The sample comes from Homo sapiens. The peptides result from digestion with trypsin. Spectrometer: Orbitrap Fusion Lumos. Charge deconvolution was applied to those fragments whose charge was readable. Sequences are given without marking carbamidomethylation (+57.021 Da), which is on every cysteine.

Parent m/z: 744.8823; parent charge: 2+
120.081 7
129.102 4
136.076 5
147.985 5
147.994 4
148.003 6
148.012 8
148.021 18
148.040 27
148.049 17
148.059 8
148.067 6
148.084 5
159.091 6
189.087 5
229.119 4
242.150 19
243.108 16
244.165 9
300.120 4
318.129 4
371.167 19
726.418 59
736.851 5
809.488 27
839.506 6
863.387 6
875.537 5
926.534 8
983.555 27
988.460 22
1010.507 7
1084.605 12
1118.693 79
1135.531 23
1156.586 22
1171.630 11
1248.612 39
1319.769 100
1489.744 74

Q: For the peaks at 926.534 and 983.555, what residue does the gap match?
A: The observed gap, 57.021, agrees with the residue mass of glycine (G), 57.021.

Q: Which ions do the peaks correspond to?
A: 726.418 y6 | 839.506 y7 +L | 926.534 y8 +S | 983.555 y9 +G | 1084.605 y10 +T | 1171.630 y11 +S | 189.087 b2 +TS | 318.129 b3 +E | 300.120 b3-H2O | 120.081 imm(F)

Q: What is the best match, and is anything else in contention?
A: TSESTGSLPSPFLR(+10) (very high, 99%)

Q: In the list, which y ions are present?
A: y6, y7, y8, y9, y10 and y11.